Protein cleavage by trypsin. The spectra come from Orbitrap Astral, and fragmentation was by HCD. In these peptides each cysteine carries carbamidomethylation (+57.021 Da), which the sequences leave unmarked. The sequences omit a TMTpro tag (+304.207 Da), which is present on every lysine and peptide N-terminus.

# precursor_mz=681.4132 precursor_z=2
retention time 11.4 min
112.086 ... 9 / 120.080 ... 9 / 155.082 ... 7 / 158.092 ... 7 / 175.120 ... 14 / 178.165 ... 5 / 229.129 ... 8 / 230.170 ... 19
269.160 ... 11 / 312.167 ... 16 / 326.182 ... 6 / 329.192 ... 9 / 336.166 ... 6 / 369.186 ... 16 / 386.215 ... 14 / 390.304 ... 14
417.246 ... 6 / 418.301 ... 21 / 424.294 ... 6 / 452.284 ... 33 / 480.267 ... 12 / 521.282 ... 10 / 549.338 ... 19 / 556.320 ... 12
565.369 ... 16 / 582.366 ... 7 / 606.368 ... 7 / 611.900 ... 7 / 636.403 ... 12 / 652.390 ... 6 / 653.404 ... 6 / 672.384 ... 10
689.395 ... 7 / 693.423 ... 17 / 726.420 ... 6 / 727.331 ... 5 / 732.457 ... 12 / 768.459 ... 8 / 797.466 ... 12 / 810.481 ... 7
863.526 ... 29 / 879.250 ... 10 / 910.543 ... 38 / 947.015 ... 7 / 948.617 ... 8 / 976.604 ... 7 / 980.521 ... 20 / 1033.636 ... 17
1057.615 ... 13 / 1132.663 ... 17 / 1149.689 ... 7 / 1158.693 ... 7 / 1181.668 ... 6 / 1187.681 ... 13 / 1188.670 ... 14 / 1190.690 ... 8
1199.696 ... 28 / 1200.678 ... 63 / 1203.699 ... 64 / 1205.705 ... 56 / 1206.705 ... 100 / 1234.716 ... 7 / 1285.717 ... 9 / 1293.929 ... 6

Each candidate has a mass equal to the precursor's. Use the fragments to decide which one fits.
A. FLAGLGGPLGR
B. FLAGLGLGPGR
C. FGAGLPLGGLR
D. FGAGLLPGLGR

B. b and y ions matched: 10 for A, 14 for B, 3 for C and 4 for D.

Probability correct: 99%
Ions assigned:
- Imm-R-NH3, 112.086
- Imm-F, 120.080
- y(1)-NH3, 158.092
- y(1), 175.120
- y(3)-NH3, 312.167
- y(3), 329.192
- y(4)-NH3, 369.186
- y(4), 386.215
- a(1), 424.294
- b(1), 452.284
- y(6), 556.320
- b(2), 565.369
- b(3), 636.403
- y(7)-NH3, 652.390
- b(4), 693.423
- y(8), 726.420
- y(9), 797.466
- b(6), 863.526
- y(10), 910.543
- a(7), 948.617
- b(7), 976.604
- b(8), 1033.636